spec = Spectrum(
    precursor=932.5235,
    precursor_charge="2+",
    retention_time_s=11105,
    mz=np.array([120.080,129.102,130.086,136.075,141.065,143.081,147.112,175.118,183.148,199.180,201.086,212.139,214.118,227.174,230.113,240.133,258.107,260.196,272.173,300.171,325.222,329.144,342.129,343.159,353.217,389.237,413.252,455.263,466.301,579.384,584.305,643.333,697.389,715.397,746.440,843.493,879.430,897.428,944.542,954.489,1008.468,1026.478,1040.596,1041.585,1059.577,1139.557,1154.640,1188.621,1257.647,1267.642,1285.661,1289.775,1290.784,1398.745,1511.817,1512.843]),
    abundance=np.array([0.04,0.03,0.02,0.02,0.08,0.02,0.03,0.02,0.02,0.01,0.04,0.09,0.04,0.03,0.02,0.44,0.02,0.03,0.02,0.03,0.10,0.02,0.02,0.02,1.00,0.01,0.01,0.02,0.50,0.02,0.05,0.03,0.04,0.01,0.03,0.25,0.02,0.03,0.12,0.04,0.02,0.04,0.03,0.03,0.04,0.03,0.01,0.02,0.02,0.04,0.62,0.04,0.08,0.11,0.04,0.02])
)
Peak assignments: 120.080 -> imm(F), 129.102 -> y1-H2O, 130.086 -> y1-NH3, 141.065 -> b1, 147.112 -> y1, 199.180 -> internal IL-CO, 212.139 -> a2, 227.174 -> internal IL, 240.133 -> b2, 260.196 -> y2, 325.222 -> a3, 342.129 -> internal PED, 353.217 -> b3, 389.237 -> y3, 455.263 -> internal PPFL, 466.301 -> b4, 579.384 -> b5, 584.305 -> internal PPFLE, 643.333 -> y11(2+), 697.389 -> internal PPFLEL, 746.440 -> y6, 843.493 -> y7, 944.542 -> y8, 1267.642 -> y11-H2O, 1285.661 -> y11, 1398.745 -> y12, 1511.817 -> y13
Peptide matches:
1) [Carbamyl]-PVILLPEDTPPFLELK (99%)
PTMs: carbamylation on the N-terminus
Elemental formula: C89H142N18O25
Calculated mass: 1863.0394 Da
Matched intensity: 83%
Cleavages seen: 11 of 15
Precursor neutral mass: 1863.032 Da
Stretches of unproven order: P6-D8, P11-L13

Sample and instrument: The sample was prepared from Homo sapiens. Sample details: run type: fraction series; strain: HEK293; material: cells; dose: 1 mg peptide; fraction: 01. Protein digestion was performed with trypsin. MS/MS fragmentation: HCD.